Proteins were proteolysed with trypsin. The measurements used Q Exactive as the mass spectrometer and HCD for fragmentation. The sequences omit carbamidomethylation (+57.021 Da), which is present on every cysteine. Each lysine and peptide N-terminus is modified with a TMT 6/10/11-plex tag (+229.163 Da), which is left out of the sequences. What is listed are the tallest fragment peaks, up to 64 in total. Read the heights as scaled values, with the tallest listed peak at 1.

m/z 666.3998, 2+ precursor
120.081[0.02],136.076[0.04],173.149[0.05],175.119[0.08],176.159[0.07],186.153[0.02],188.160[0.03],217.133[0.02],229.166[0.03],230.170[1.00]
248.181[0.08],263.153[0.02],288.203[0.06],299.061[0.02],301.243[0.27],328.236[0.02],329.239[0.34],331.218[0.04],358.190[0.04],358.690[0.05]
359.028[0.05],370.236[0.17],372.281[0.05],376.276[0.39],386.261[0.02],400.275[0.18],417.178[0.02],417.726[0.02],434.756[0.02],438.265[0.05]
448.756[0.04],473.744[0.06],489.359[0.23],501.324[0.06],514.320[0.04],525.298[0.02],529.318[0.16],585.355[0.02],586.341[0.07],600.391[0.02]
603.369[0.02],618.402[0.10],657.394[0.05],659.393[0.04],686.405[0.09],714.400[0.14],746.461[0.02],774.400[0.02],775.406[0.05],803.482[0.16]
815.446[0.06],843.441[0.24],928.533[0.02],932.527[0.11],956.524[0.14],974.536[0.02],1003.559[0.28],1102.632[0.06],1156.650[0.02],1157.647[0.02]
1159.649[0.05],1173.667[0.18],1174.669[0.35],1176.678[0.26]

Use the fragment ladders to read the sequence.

Precursor (2+) at m/z 666.3998: neutral mass 1330.785 Da.

Series: y; read from: C-terminus; start: water plus a proton (19.018):
y1 376.276: +357.258 = K(+229.16)
y2 489.359: +113.083 = L/I
y3 618.402: +129.043 = E
y4 746.461: +128.059 = Q
y5 803.482: +57.021 = G
y6 932.527: +129.045 = E
y7 1003.559: +71.032 = A
MH+ exceeds the last y ion by 328.23, corresponding to V with the terminal +229.16

b ions, from the N-terminus, starting at a proton (1.007):
b1 329.239: +328.232 = V with the terminal +229.16
b2 400.275: +71.036 = A
b3 529.318: +129.043 = E
b4 586.341: +57.023 = G
b5 714.400: +128.059 = Q
b6 843.441: +129.041 = E
b7 956.524: +113.083 = L/I
From: last b ion; to: whole peptide (MH+ - H2O); difference: 357.26 = K(+229.16)

The peptide assignment is VAEGQELK, for which the calculated mass is 1330.786 Da. The masses do not tell L from I, so that choice is not read from the ladders.

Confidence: confident, 99%
Peaks accounted for:
m/z 376.276: y1
m/z 489.359: y2
m/z 618.402: y3
m/z 746.461: y4
m/z 803.482: y5
m/z 932.527: y6
m/z 1003.559: y7
m/z 329.239: b1
m/z 400.275: b2
m/z 529.318: b3
m/z 586.341: b4
m/z 714.400: b5
m/z 843.441: b6
m/z 956.524: b7
m/z 600.391: y3-H2O
m/z 301.243: a1
m/z 372.281: a2
m/z 501.324: a3
m/z 686.405: a5
m/z 815.446: a6
m/z 928.533: a7
m/z 657.394: precursor-H2O²⁺
m/z 230.170: whole tag